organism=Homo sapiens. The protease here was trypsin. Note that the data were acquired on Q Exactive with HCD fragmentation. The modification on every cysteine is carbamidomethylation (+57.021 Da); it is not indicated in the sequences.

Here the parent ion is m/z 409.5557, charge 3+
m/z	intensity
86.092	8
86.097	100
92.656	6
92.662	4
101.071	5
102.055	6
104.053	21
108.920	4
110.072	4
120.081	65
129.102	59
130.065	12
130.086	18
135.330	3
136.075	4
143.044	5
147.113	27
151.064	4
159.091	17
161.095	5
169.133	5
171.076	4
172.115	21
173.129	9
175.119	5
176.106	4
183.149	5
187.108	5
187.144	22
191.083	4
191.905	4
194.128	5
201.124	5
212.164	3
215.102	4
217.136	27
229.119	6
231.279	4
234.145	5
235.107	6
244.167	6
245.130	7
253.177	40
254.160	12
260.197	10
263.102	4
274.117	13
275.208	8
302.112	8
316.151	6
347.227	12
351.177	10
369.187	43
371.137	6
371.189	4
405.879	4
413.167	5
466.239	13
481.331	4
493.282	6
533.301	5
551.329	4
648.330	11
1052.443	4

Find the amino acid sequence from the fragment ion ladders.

Neutral precursor mass: 1225.645 Da, from m/z 409.5557 at charge 3+.

With water plus a proton (19.018) as the starting point, the y ladder from the C-terminus reads:
y1 147.113: +128.095 = K
y2 260.197: +113.084 = L/I
y3 347.227: +87.030 = S
y4 533.301: +186.074 = W
y5 648.330: +115.029 = D
Gap between the last y ion and the whole peptide (MH+): 578.32 = a gap that this step does not resolve

b ions: N-terminus first, starting mass one proton (1.007):
b2 254.160: +253.153 = tentatively P + R, order unknown
b3 369.187: +115.027 = D
b4 466.239: +97.052 = P

The complement of y 648.330 lies 113.09 from b 466.239: L/I

These singly charged ions give only part of the sequence: (253.153 Da)DPLDWSLK. Mass does not tell L from I, so L stands for either.

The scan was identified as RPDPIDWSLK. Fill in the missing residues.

RP accounts for the 253.153 gap (calc. 253.154).
The whole peptide comes to 1225.646 Da, against 1225.645 measured.

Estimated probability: 0.99
Peak annotations:
147.113 y1
260.197 y2
347.227 y3
533.301 y4
648.330 y5
254.160 b2
369.187 b3
466.239 b4
129.102 y1-H2O
130.086 y1-NH3
351.177 b3-H2O
86.097 imm. L/I
159.091 imm. W